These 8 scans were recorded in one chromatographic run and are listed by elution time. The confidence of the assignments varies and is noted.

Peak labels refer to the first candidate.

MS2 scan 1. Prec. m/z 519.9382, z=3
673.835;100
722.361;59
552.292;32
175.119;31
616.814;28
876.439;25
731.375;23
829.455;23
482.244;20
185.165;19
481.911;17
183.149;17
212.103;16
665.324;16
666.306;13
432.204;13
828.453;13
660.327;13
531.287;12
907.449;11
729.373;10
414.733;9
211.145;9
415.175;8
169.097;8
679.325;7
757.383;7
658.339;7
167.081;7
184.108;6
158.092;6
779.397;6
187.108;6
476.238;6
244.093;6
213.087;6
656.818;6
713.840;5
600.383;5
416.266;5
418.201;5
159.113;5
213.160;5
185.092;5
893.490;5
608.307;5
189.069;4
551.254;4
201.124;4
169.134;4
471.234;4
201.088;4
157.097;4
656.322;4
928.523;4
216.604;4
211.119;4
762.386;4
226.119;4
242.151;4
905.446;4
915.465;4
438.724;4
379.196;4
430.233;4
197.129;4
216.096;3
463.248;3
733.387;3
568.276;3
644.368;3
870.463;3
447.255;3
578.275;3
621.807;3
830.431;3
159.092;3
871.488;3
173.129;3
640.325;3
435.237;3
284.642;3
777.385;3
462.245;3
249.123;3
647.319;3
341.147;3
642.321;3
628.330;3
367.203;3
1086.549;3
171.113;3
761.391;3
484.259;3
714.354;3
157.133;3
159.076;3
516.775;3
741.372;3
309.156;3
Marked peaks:
  175.119 y(1)
  432.204 y(3)
  216.604 y(3)^2
  666.306 y(5)
  876.439 y(7)
  438.724 y(7)^2
  516.775 y(8)^2
  552.292 y(9)^2
  616.814 y(10)^2
  673.835 y(11)^2
  722.361 y(12)^2
  481.911 y(12)^3
  211.145 b(2)
  158.092 y(1)-17
  415.175 y(3)-17
  1086.549 y(9)-17
  608.307 y(10)-17^2
  665.324 y(11)-17^2
  761.391 b(7)-17
  183.149 a(2)
  157.097 internal SP-28
  167.081 internal SP-18
  184.108 internal PN-28
  185.092 internal SP
  201.088 internal EA
  212.103 internal PN
  216.096 internal NE-28
  244.093 internal NE
  341.147 internal PNE
  471.234 internal NEAR
  482.244 y(12)^3+i
First choice: LPNEARPIFSPC[Carbamidomethyl]R selected as M+1 (99%)
Protein: fumarylacetoacetase (fahA, Q1LF36)
Residues: 186-198
Protein's organism: Cupriavidus metallidurans
Neutral mass: 1556.793 Da (M+1 peak)

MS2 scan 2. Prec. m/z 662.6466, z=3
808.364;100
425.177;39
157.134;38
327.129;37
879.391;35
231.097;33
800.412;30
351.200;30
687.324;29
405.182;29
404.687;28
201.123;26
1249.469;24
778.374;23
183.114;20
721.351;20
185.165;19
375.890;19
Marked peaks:
  351.200 y(3)
  808.364 y(7)
  404.687 y(7)^2
  879.391 y(8)
  721.351 b(6)
  778.374 b(7)
  183.114 internal VT-18
  201.123 internal VT
  231.097 internal TE
  327.129 internal PND
First choice: SKNN[Deamidated]YIGVTEAPNDMFGK (35%) or SKN[Deamidated]NYIGVTEAPNDMFGK (30%)
Neutral mass: 1984.918 Da

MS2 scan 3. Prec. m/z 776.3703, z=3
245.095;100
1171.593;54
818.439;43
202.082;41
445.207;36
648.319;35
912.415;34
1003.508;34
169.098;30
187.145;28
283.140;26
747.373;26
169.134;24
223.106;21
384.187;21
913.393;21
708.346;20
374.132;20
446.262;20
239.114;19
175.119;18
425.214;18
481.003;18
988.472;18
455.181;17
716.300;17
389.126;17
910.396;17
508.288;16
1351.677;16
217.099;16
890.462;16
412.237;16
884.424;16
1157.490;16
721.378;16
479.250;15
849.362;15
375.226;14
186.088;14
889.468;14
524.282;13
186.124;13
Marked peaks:
  375.226 y(3)
  446.262 y(4)
  648.319 y(6)
  818.439 y(8)
  889.468 y(9)
  1003.508 y(10)
  1171.593 y(12)
  708.346 y(14)^2
  374.132 b(5)
  716.300 b(8)
  912.415 b(10)
  455.181 b(6)-18
  202.082 a(3)
  884.424 a(10)
  283.140 internal PAN
  425.214 internal PANAA
  524.282 internal PANAAV
First choice: N[Deamidated]GGSGVWGPVPM[Oxidation]PANAAVSDADLK (80%)
Neutral mass: 2326.089 Da

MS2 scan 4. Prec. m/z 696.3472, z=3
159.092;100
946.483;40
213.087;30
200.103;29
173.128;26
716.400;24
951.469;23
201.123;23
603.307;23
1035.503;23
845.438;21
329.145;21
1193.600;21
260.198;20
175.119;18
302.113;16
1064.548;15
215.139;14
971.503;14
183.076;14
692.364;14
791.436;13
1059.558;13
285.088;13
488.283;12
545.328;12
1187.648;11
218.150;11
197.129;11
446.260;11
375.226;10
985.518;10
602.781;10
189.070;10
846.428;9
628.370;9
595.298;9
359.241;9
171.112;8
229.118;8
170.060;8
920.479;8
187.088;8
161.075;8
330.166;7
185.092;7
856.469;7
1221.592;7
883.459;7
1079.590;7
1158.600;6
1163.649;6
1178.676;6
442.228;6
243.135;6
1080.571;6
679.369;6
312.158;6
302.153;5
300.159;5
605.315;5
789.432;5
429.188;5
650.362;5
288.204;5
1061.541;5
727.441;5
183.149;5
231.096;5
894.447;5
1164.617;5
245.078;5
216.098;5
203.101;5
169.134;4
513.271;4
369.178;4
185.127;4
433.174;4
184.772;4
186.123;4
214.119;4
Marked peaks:
  175.119 y(1)
  288.204 y(2)
  359.241 y(3)
  488.283 y(4)
  603.307 y(5)
  302.153 y(5)^2
  716.400 y(6)
  845.438 y(7)
  946.483 y(8)
  1059.558 y(9)
  1187.648 y(11)
  200.103 b(2)
  329.145 b(3)
  442.228 b(4)
  513.271 b(5)
  183.076 b(2)-17
First choice: AQEIAGN[Deamidated]SQGALTELDEALR (70%) or AQEIAGNSQ[Deamidated]GALTELDEALR (20%)
Protein: Tetratricopeptide TPR_2 repeat protein (Rmet_0292, Q1LRP8)
Residues: 240-259
Protein's organism: Cupriavidus metallidurans
Neutral mass: 2086.020 Da

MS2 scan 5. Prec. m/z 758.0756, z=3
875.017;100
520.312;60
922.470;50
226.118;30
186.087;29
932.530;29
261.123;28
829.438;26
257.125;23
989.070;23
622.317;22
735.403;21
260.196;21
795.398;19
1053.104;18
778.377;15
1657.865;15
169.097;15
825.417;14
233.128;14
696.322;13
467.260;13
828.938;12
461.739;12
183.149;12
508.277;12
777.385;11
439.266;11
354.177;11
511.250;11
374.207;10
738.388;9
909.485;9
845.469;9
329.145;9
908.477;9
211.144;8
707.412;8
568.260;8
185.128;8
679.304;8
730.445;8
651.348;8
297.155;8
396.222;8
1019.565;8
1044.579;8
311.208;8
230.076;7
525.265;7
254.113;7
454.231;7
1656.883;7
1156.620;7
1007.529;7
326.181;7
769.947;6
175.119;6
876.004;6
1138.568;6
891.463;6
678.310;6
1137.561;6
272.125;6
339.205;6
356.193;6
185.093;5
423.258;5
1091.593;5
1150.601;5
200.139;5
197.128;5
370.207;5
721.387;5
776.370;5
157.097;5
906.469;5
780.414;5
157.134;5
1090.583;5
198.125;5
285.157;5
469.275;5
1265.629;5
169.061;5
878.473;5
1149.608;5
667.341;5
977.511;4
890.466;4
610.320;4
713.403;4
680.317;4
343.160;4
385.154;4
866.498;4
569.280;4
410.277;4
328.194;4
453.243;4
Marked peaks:
  260.196 y(2)
  423.258 y(3)
  520.312 y(4)
  651.348 y(5)
  326.181 y(5)^2
  738.388 y(6)
  825.417 y(7)
  922.470 y(8)
  461.739 y(8)^2
  1149.608 y(10)
  469.275 b(5)
  795.398 y(14)-18^2
First choice: VLAGQVPIMVDNLPSSMPYIK (90%)
Error: +1.9 ppm
Protein: Extra-cytoplasmic Solute Receptor protein (bug, Q1LR19)
Residues: 196-216
Protein's organism: Cupriavidus metallidurans
Neutral mass: 2271.205 Da

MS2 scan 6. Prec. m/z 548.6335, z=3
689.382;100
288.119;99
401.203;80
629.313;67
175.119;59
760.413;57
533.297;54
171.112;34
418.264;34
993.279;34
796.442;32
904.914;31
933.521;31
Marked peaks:
  418.264 y(4)
  533.297 y(5)
  689.382 y(7)
  760.413 y(8)
  288.119 b(2)
  401.203 b(3)
  629.313 b(5)
  171.112 internal GL
First choice: [Carbamidomethyl]-TELIDAIAAGVDGLTK (35%)
Neutral mass: 1642.879 Da

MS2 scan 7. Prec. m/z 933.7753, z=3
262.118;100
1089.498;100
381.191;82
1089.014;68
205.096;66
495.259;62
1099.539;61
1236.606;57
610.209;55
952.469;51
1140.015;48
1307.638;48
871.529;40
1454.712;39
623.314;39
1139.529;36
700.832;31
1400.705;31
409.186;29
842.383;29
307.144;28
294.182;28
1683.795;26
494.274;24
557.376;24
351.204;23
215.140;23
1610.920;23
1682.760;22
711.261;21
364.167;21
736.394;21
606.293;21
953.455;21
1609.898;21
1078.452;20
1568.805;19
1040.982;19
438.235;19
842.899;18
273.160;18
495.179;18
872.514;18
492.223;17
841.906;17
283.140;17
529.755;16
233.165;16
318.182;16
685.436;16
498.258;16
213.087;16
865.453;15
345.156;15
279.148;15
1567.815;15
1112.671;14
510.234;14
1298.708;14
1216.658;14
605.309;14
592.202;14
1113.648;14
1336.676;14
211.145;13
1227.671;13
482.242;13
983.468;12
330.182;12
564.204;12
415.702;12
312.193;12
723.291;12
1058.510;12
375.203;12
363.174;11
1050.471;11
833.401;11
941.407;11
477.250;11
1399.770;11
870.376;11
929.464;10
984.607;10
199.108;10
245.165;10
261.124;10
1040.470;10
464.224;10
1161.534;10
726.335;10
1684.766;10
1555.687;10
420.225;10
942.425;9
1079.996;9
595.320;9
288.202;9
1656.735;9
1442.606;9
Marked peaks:
  294.182 y(2)
  351.204 y(3)
  438.235 y(4)
  495.259 y(5)
  736.394 y(7)
  865.453 y(8)
  952.469 y(9)
  1099.539 y(10)
  1236.606 y(11)
  1307.638 y(12)
  1454.712 y(13)
  1567.815 y(14)
  841.906 y(15)^2
  1040.470 y(20)^2
  1139.529 y(22)^2
  205.096 b(2)
  262.118 b(3)
  409.186 b(4)
  623.314 b(6)
  1089.014 b(21)^2
  420.225 y(4)-18
  477.250 y(5)-18
  606.293 y(6)-17
  833.401 y(15)-17^2
  605.309 b(6)-18
  1682.760 b(17)-18
  1079.996 b(21)-18^2
  381.191 a(4)
  595.320 a(6)
  312.193 internal ITP
  318.182 internal GFI
First choice: GFGFITPDD[Dehydrated]GGADLFAHFSEIQGSGFK (40%) or GFGFITPD[Dehydrated]DGGADLFAHFSEIQGSGFK (35%) or GFGFITPDDGGAD[Dehydrated]LFAHFSEIQGSGFK (10%)
Protein: Cold shock-like protein CspA (csp, Q1LAZ9)
Residues: 14-40
Protein's organism: Cupriavidus metallidurans
Neutral mass: 2798.304 Da

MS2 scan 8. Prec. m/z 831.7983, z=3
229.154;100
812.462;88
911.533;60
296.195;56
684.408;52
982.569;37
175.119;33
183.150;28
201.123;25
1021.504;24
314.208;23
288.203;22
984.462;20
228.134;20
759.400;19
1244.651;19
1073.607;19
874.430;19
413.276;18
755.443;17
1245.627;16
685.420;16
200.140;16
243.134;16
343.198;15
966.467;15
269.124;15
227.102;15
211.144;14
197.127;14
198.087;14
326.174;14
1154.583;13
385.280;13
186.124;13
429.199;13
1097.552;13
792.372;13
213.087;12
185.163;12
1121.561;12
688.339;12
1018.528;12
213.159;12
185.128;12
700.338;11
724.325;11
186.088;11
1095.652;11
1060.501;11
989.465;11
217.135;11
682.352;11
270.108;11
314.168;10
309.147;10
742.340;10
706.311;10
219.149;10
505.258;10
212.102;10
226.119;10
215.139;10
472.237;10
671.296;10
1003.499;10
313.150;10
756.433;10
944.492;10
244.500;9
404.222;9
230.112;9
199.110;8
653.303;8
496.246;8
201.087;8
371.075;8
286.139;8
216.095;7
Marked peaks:
  175.119 y(1)
  288.203 y(2)
  684.408 y(6)
  755.443 y(7)
  812.462 y(8)
  911.533 y(9)
  982.569 y(10)
  1095.652 y(11)
  201.123 b(2)
  314.208 b(3)
  413.276 b(4)
  296.195 b(3)-18
  385.280 a(4)
  212.102 internal ASA-18
  226.119 internal PAG
  228.134 internal AVG
  230.112 internal ASA
  343.198 internal ASAL
First choice: LSIVPAGAESASALELAVGAPVAELR selected as M+2 (90%)
Protein: Transcriptional regulator (Rmet_3895, Q1LGG3)
Residues: 191-216
Protein's organism: Cupriavidus metallidurans
Neutral mass: 2492.373 Da (M+2 peak)

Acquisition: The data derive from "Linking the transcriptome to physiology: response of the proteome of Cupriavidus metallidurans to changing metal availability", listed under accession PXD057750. Species: Cupriavidus metallidurans CH34. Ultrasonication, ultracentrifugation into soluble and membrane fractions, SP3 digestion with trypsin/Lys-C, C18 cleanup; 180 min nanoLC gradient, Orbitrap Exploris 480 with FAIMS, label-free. For digestion, trypsin was used. Spectra from Orbitrap Exploris 480, fragmentation method HCD.